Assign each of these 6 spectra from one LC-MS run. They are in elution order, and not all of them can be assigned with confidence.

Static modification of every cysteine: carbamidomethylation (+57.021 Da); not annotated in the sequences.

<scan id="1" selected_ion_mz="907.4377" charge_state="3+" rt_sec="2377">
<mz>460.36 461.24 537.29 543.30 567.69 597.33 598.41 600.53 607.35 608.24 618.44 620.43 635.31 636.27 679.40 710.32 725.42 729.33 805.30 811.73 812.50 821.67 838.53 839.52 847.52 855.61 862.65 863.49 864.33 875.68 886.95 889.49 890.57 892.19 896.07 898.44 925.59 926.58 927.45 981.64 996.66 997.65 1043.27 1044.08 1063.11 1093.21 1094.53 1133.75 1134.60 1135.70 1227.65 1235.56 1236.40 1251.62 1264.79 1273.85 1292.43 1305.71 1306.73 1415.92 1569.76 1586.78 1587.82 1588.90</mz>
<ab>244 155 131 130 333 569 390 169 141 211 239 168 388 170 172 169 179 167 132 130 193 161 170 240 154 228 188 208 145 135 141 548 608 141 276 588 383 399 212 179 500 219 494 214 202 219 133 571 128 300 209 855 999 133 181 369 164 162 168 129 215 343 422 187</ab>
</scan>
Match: HLGNNVGYGSICAAGDHAN[Deamidated]TLHWVR
Posterior probability: 25%
Next best: HLGNNVGYGSICAAGDHANTLHWVR as its M+1 isotope 10%; HLGNN[Deamidated]VGYGSICAAGDHANTLHWVR 5%; HLGN[Deamidated]NVGYGSICAAGDHANTLHWVR 5%
Fragment annotation (first sequence):
1235.56 y23²⁺
597.33 y4
1043.27 y19²⁺
1587.82 b16 isotope
926.58 y7
635.31 b6
1273.85 b24²⁺
1586.78 b16
460.36 y3
618.44 b6-NH3
855.61 b8
1093.21 y20²⁺
927.45 y7 isotope
862.65 b17²⁺
1264.79 b24-H2O²⁺
838.53 b8-NH3
636.27 b6 isotope
710.32 y5
1306.73 y11
729.33 y20³⁺
1292.43 y24²⁺
1094.53 b11-H2O
805.30 y14²⁺ or y22³⁺
537.29 y14³⁺
811.73 y6

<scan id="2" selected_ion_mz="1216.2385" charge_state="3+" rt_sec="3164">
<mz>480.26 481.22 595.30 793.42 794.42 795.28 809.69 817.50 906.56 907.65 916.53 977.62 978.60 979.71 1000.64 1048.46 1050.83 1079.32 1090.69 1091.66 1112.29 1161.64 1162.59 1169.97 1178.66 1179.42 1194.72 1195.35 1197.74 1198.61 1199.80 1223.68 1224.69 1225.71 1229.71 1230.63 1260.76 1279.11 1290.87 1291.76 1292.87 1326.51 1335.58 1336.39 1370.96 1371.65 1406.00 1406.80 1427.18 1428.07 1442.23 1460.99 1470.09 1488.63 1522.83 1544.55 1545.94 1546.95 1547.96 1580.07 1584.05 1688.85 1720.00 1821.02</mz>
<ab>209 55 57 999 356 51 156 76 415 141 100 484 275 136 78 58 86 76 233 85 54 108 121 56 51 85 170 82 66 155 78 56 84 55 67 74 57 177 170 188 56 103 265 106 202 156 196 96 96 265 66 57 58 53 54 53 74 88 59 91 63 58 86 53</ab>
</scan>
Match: TCVEAM[Oxidation]GATQGHTQ[Deamidated]SLHTNSLDEAIALPTDFSAR
Posterior probability: 40%
Next best: TCVEAM[Oxidation]GATQGHTQSLHTN[Deamidated]SLDEAIALPTDFSAR 25%; TCVEAM[Oxidation]GATQGHTQSLHTNSLDEAIALPTDFSAR as its M+1 isotope 10%
Fragment annotation (first sequence):
793.42 y7
977.62 y9
906.56 y8
794.42 y7 isotope
978.60 y9 isotope
1428.07 b27²⁺
1335.58 b25²⁺
1090.69 y10
480.26 y4
1370.96 b26²⁺
1406.00 y13 or y26²⁺
1291.76 y24²⁺
1279.11 b24²⁺
1290.87 y12
1194.72 y22²⁺
907.65 y8 isotope
1161.64 y11
1720.00 y16
1179.42 b22²⁺
1091.66 y10 isotope
1048.46 b10-NH3
595.30 y5
481.22 y4 isotope
1821.02 y17

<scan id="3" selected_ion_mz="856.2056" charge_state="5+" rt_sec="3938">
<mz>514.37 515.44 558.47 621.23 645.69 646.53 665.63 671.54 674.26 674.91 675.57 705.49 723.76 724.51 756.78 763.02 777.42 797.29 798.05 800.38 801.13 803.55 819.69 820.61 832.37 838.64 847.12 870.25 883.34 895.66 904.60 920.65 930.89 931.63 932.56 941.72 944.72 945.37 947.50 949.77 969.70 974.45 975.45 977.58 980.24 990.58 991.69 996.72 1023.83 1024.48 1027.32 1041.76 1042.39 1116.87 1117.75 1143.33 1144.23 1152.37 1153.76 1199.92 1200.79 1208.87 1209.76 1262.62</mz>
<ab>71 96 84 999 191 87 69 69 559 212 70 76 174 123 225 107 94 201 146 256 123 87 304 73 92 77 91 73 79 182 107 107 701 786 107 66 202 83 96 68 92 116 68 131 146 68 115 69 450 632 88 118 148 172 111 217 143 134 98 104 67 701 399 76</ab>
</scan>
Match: IAPGAHFTMGGLWVNYDHM[Oxidation]STIPGLFVGGEASNNYHGAN[Deamidated]R as its M+1 isotope
Posterior probability: 35%
Next best: IAPGAHFTMGGLWVNYDHM[Oxidation]STIPGLFVGGEASNN[Deamidated]YHGANR as its M+1 isotope 30%; IAPGAHFTMGGLWVNYDHM[Oxidation]STIPGLFVGGEASN[Deamidated]NYHGANR as its M+1 isotope 10%
Fragment annotation (first sequence):
1208.87 b22²⁺
930.89 y18²⁺
674.26 y13²⁺
1152.37 b21²⁺
1153.76 b12
832.37 y7
838.64 b23³⁺

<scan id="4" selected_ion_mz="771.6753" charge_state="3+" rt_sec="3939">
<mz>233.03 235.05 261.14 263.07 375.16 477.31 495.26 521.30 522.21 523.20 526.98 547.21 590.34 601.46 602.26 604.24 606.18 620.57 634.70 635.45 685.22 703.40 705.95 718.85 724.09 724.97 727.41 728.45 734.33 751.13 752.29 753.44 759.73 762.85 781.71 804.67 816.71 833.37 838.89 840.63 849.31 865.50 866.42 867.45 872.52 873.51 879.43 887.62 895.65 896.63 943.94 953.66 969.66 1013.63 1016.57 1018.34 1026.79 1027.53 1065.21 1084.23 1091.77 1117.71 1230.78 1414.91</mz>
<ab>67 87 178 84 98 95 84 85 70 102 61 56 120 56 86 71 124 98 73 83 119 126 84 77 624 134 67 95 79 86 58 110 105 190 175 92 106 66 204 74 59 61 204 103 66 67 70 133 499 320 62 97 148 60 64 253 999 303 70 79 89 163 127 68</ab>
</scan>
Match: MENFNN[Deamidated]DPFACVDHVGFAVK as its M+1 isotope
Posterior probability: 55%
Next best: MENFN[Deamidated]N[Deamidated]DPFACVDHVGFAVK 15%; MENFN[Deamidated]NDPFACVDHVGFAVK as its M+1 isotope 10%; MEN[Deamidated]FNN[Deamidated]DPFACVDHVGFAVK 10%
Source protein: Methylmalonyl-CoA epimerase (H641_01898, U1FEA6); Residues: 1-20
Fragment annotation (first sequence):
1026.79 y18²⁺
724.09 y13²⁺
866.42 b7
838.89 y15²⁺
261.14 b2
781.71 y14²⁺
969.66 y17²⁺
867.45 b7 isotope
375.16 b3
620.57 y6
953.66 y9-H2O
602.26 y11²⁺ or y6-H2O
751.13 b6
521.30 y5
734.33 b6-NH3
872.52 y8
849.31 b7-NH3

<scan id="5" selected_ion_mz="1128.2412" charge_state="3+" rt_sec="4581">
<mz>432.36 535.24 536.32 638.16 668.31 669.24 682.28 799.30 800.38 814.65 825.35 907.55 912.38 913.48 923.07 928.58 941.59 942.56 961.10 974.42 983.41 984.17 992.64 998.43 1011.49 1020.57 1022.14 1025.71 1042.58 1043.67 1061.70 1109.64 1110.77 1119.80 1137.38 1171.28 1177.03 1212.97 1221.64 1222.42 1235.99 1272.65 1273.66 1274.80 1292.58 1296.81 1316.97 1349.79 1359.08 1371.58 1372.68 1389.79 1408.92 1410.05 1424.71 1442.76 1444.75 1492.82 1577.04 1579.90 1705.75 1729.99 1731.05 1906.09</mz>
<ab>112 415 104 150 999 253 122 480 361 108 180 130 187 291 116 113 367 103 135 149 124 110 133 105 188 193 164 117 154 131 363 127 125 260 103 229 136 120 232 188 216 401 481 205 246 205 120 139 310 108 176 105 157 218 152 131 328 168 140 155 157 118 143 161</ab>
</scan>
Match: KDAGYPPLVTPSSQIVGTQ[Deamidated]AVFNVLMGN[Deamidated]GEYK
Posterior probability: 50%
Next best: KDAGYPPLVTPSSQIVGTQAVFN[Deamidated]VLMGN[Deamidated]GEYK 20%; KDAGYPPLVTPSSQ[Deamidated]IVGTQAVFNVLMGN[Deamidated]GEYK 10%
The doubt is over which residue is modified.
Source protein: Oxaloacetate decarboxylase (H641_04583, U1FCV3); Residues: 331-362
Fragment annotation (first sequence):
668.31 y6
799.30 y7
535.24 b5
1272.65 y11
941.59 b9
913.48 a9
669.24 y6 isotope
1292.58 b25²⁺
1221.64 y23²⁺
1171.28 y22²⁺
1011.49 y9
912.38 y8
825.35 b8-NH3
1042.58 b10
1442.76 y13
1371.58 y12
536.32 b5 isotope
942.56 b9 isotope

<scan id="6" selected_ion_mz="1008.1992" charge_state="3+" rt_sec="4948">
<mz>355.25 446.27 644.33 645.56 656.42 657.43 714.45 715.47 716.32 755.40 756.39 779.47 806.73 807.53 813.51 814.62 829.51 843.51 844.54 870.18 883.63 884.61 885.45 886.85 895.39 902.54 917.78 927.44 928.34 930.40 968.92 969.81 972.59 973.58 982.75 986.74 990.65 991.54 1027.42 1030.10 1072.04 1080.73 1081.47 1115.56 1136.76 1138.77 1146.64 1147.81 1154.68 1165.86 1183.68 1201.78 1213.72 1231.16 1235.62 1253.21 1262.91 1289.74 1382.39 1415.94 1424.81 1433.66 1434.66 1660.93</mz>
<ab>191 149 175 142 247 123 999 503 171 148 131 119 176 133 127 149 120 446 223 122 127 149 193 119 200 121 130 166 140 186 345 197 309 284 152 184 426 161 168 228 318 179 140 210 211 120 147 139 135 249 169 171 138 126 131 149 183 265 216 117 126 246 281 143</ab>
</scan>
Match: SLGSAN[Deamidated]AINVVQATVAALQQLEEPEEIAR
Posterior probability: 30%
Next best: none
Fragment annotation:
714.45 y6
843.51 y7
972.59 y8
844.54 y7 isotope
1027.42 b11
1213.72 y10
1154.68 y21²⁺
1424.81 b28²⁺
829.51 b9
1415.94 b28-H2O²⁺

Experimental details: Organism of origin: Cutibacterium granulosum DSM 20700. The sample was digested using trypsin. Which instrument and fragmentation? Orbitrap Fusion Lumos and CID. Low-resolution MS/MS; allow 0.5 m/z on fragment masses.